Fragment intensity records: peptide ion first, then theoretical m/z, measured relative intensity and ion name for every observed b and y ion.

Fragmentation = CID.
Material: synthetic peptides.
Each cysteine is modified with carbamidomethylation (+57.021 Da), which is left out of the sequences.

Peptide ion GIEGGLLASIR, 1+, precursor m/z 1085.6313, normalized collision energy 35
357.177 1 b4
375.235 1 y3
414.198 1 b5
446.272 3 y4
527.282 3 b6
559.356 4 y5
640.366 3 b7
672.440 2 y6
711.404 3 b8
729.462 2 y7
786.483 100 y8
798.436 2 b9
911.520 1 b10
915.526 3 y9
1028.610 1 y10

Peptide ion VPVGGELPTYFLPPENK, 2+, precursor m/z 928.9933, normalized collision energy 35
261.156 1 y2
296.197 1 b3
353.218 1 b4
390.198 1 y3
410.240 2 b5
487.251 8 y4
504.263 1 y8(2+)
539.282 7 b6
584.304 100 y5
652.366 20 b7
697.388 13 y6
724.377 1 y12(2+)
749.419 1 b8
781.398 1 y14(2+)
830.933 1 y15(2+)
844.456 9 y7
850.467 2 b9
879.459 17 y16(2+)
1007.520 4 y8
1013.530 5 b10
1108.567 2 y9
1160.599 11 b11
1205.620 64 y10
1273.683 58 b12
1318.704 12 y11
1370.735 4 b13
1447.747 2 y12
1467.788 1 b14
1504.768 2 y13
1561.790 8 y14
1596.831 2 b15
1660.858 4 y15
1710.874 1 b16
1757.911 1 y16

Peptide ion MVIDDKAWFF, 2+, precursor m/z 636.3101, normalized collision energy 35
231.116 23 b2
313.155 36 y2
344.200 8 b3
387.197 1 b7(2+)
407.200 1 y6(2+)
459.227 5 b4
480.236 4 b8(2+)
499.234 6 y3
521.256 13 y8(2+)
553.771 53 b9(2+)
570.271 4 y4
570.790 7 y9(2+)
574.254 9 b5
698.366 5 y5
702.349 6 b6
773.386 10 b7
813.393 9 y6
928.420 36 y7
959.466 66 b8
1041.504 100 y8
1106.534 42 b9
1140.572 5 y9

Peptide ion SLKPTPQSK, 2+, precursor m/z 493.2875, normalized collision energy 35
147.113 3 y1
201.123 5 b2
230.132 3 y4(2+)
234.145 6 y2
264.163 1 b5(2+)
329.182 4 y6(2+)
329.218 4 b3
362.203 3 y3
376.719 1 b7(2+)
393.229 44 y7(2+)
420.235 2 b8(2+)
426.271 3 b4
449.771 8 y8(2+)
459.256 8 y4
527.319 3 b5
560.304 9 y5
624.372 1 b6
657.357 100 y6
752.430 5 b7
785.452 10 y7
839.462 10 b8
898.536 1 y8

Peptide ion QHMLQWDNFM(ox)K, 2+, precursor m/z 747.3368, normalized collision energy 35
266.125 9 b2
294.148 9 y2
319.658 1 b5(2+)
397.165 13 b3
428.687 2 y6(2+)
441.217 10 y3
470.211 2 b7(2+)
492.716 10 y7(2+)
510.249 15 b4
527.232 3 b8(2+)
555.260 74 y4
614.778 6 y9(2+)
638.308 12 b5
670.286 49 y5
674.284 14 b10(2+)
683.308 24 y10(2+)
824.387 11 b6
856.366 100 y6
939.414 18 b7
984.424 62 y7
1053.457 2 b8
1097.508 40 y8
1200.526 4 b9
1228.549 44 y9
1347.561 4 b10
1365.608 1 y10

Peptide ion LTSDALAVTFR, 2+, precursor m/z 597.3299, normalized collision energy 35
175.119 15 y1
215.139 16 b2
297.174 10 y5(2+)
302.171 1 b3
322.187 23 y2
389.235 4 y7(2+)
417.198 14 b4
423.235 100 y3
488.235 38 b5
490.264 14 y9(2+)
522.303 72 y4
540.788 44 y10(2+)
593.341 19 y5
601.319 2 b6
672.356 24 b7
706.425 51 y6
771.425 36 b8
777.462 24 y7
872.472 10 b9
892.489 10 y8
979.521 63 y9
1019.541 6 b10
1080.568 5 y10

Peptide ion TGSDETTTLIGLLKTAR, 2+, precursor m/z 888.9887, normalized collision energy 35
347.204 5 y3
361.135 3 b4
436.290 2 y8(2+)
475.299 11 y4
490.178 5 b5
543.356 3 y10(2+)
588.383 23 y5
591.226 7 b6
593.880 3 y11(2+)
644.403 14 y12(2+)
692.273 4 b7
701.467 15 y6
708.925 26 y13(2+)
715.891 3 b14(2+)
758.488 100 y7
766.414 22 b15(2+)
766.438 22 y14(2+)
793.321 8 b8
801.933 6 b16(2+)
809.954 17 y15(2+)
838.465 12 y16(2+)
871.572 89 y8
906.405 8 b9
984.656 34 y9
1019.489 10 b10
1076.511 4 b11
1085.704 31 y10
1186.752 37 y11
1189.595 6 b12
1287.799 23 y12
1302.679 5 b13
1416.842 4 y13
1430.774 1 b14
1531.821 5 b15
1531.869 5 y14
1602.859 6 b16
1618.901 1 y15
1675.922 1 y16

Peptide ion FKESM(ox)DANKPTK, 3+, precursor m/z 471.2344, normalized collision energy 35
147.113 3 y1
173.110 1 y3(2+)
203.110 1 b3(2+)
237.158 1 y4(2+)
246.626 1 b4(2+)
248.160 2 y2
276.171 24 b2
294.179 2 y5(2+)
329.698 35 y6(2+)
345.213 21 y3
377.657 8 b6(2+)
387.211 5 y7(2+)
405.213 9 b3
413.176 4 b7(2+)
460.729 7 y8(2+)
473.308 1 y4
492.245 1 b4
504.245 31 y9(2+)
534.245 2 b9(2+)
568.766 100 y10(2+)
582.771 2 b10(2+)
587.351 21 y5
632.814 44 y11(2+)
633.295 44 b11(2+)
639.281 2 b5
658.388 7 y6
754.308 17 b6
773.415 6 y7
825.345 2 b7
920.451 1 y8
939.388 2 b8
1007.483 1 y9
1067.483 1 b9
1136.525 1 y10

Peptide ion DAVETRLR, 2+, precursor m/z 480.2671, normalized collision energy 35
175.119 4 y1
187.071 1 b2
273.180 11 y4(2+)
286.140 1 b3
288.203 2 y2
336.669 1 b6(2+)
337.701 1 y5(2+)
387.235 5 y6(2+)
415.182 2 b4
422.754 100 y7(2+)
444.304 7 y3
516.230 1 b5
545.352 3 y4
672.331 2 b6
674.394 2 y5
773.463 1 y6
785.415 4 b7
844.500 1 y7